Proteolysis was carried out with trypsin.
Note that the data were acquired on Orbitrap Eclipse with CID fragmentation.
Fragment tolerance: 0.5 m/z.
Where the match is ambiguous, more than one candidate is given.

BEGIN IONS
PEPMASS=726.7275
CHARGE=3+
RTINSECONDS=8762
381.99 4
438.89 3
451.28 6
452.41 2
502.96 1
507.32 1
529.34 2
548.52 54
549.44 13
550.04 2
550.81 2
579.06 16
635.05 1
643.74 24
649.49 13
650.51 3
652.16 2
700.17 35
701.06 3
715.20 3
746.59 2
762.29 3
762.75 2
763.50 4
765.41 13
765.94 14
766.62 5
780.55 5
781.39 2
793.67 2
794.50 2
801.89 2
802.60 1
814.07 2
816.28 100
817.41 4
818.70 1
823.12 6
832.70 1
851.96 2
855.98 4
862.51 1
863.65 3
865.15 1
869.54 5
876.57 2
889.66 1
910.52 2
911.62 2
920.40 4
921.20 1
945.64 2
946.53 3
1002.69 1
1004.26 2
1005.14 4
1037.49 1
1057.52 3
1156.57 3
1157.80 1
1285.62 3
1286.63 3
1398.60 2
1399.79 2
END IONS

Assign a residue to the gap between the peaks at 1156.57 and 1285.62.
Difference 129.05, in line with glutamate (E) (residue mass 129.04).

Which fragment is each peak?
y1 (451.28) | y2 (548.52) | y3 (649.49) | y4 (780.55) | b5 (910.52) | b6 (1057.52) | b6++ (529.34) | b7 (1156.57) | b7++ (579.06) | b8 (1285.62) | b8++ (643.74) | b9++ (700.17) | b10++ (765.41) | b11++ (816.28) | y4-NH3 (763.50) | y1 isotope (452.41) | y2 isotope (549.44) | y3 isotope (650.51) | y4 isotope (781.39) | b5 isotope (911.62) | b8 isotope (1286.63)

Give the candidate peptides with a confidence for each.
(+304.21)-VDFEDFVELMTPK(+304.21) [99%]

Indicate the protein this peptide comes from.
Calcium-binding protein 5 (Cabp5, Q9JLK3), residues 84 to 96.

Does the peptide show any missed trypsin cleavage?
None were missed.

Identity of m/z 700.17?
m/z: 700.17 | Ion: b9++ | Description: the first 9 residues (VDFEDFVEL), charge 2+